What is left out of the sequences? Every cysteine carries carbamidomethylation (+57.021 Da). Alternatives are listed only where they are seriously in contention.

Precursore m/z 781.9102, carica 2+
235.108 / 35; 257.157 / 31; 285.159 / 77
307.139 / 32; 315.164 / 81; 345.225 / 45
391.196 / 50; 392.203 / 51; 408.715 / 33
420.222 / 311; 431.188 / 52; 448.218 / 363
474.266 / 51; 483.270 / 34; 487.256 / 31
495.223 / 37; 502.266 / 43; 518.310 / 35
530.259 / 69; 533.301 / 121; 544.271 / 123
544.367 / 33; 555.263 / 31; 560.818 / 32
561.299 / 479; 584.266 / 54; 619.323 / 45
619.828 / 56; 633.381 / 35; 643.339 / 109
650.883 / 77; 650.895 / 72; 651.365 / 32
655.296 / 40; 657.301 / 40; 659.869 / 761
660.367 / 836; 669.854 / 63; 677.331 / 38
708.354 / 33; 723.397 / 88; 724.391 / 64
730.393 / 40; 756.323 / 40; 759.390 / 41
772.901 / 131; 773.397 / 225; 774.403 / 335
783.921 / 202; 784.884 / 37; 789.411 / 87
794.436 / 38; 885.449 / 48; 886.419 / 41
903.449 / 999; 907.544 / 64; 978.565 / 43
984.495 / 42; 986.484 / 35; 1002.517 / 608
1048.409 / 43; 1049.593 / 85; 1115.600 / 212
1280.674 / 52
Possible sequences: {"IGNYLVENVSEVAR": "99%"}
Mods: none
Elemental formula: C68H111N19O23
Monoisotopic mass: 1561.8100 Da
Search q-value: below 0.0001
Protein: Arginine--tRNA ligase (argS, A0AAC9D229)
Residues: 61-74
Order not fixed by the main ion series: I1-N3, V12-R14
What each peak is: 257.157 a3; 285.159 b3; 345.225 y3; 391.196 int. NYL; 420.222 a4; 431.188 b4-NH3; 448.218 b4; 474.266 y4; 544.271 b5-NH3; 561.299 b5; 643.339 b6-NH3; 660.367 b6; 772.901 parent-H2O²⁺; 773.397 parent-NH3²⁺; 774.403 y7; 789.411 b7; 885.449 b8-H2O; 886.419 b8-NH3; 903.449 b8; 984.495 b9-H2O; 1002.517 b9; 1115.600 y10

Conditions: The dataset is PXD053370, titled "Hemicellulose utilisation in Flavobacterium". Sample: Flavobacterium sp. F52. Recorded for this sample: material: whole cells; medium: minimal A medium with glucose. The digestion used trypsin. Run on Orbitrap Fusion.